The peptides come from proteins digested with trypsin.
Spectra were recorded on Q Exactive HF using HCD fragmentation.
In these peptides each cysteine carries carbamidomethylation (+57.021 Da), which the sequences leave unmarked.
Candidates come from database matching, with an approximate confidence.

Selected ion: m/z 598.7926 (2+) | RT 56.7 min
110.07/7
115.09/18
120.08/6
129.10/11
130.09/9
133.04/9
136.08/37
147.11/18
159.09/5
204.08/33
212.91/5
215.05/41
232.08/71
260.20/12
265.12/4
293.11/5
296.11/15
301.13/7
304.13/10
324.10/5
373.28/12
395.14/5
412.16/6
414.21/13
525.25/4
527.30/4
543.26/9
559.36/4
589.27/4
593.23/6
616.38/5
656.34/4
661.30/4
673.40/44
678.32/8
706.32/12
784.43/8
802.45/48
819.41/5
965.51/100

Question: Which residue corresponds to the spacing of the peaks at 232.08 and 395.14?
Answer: The match is tyrosine (Y): gap 163.06, residue mass 163.06.

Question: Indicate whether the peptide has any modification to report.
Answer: No.

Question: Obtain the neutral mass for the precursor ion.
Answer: 1195.571 Da; that is (m/z − 1.00728) times 2.

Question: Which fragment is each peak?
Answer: 129.10 y1-H2O | 130.09 y1-NH3 | 133.04 C(cam) immonium | 136.08 Y immonium | 147.11 y1 | 159.09 W immonium | 204.08 a2 | 232.08 b2 | 260.20 y2 | 265.12 internal YE-CO | 293.11 internal YE | 296.11 internal CY-CO | 301.13 internal GGW | 324.10 internal CY | 373.28 y3 | 395.14 b3 | 414.21 internal GGWL | 559.36 y4 | 616.38 y5 | 673.40 y6 | 784.43 y7-H2O | 802.45 y7 | 965.51 y8

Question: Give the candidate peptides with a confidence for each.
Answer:
* ACYEGGWLIK (prob. 99%)

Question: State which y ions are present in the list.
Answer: y1, y2, y3, y4, y5, y6, y7 and y8.

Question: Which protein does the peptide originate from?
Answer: Glycine cleavage system H protein (gcshb, Q6DGX4), residues 138 to 147.

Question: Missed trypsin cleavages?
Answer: None were missed.